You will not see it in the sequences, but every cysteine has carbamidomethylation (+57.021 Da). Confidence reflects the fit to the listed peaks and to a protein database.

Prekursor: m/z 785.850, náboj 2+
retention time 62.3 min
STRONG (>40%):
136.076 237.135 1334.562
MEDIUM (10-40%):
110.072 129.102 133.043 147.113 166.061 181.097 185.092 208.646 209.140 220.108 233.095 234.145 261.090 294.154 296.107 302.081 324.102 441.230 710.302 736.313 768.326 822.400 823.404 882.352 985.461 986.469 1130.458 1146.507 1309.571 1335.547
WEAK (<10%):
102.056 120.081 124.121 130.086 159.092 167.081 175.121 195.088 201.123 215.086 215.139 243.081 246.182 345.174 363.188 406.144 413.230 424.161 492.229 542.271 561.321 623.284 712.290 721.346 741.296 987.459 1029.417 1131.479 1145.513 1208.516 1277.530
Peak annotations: {"y(1) +K": 147.113, "y(2) +S": 234.145, "y(3) +E": 363.188, "y(4) +E": 492.229, "y(6) +SM": 710.302, "y(8) +GD": 882.352, "y(9) +F": 1029.417, "y(10) +T": 1130.458, "y(11) +F": 1277.530, "y(12) +G": 1334.562, "y(13) 2+ +H": 736.313, "b(2) +VH": 237.135, "b(3) +G": 294.154, "b(4) +F": 441.230, "b(5) +T": 542.271, "b(11)": 1208.516, "y(1)-H2O": 129.102, "y(1)-NH3": 130.086, "y(3)-H2O": 345.174, "a(2)": 209.140, "a(4)": 413.230, "int(HG)": 195.088, "int(ME-CO)": 233.095, "int(ME-H2O)": 243.081, "int(ME)": 261.090, "Imm-E": 102.056, "Imm-H": 110.072, "Imm-F": 120.081}
Peptide: VHGFTFGDSMEESK, 90%
Chemical formula: C68H99N17O24S
Calculated monoisotopic mass: 1569.6770 Da
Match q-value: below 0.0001
Observed mass: 1569.685 Da
Stretches of unproven order: G7-D8, S9-M10

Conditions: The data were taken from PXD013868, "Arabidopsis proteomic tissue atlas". Sampled organism(s): Arabidopsis thaliana. Sample details: strain: Columbia-0; genotype: wild type. For digestion, trypsin was used. Tandem mass spectra were obtained on Q Exactive HF by means of HCD fragmentation.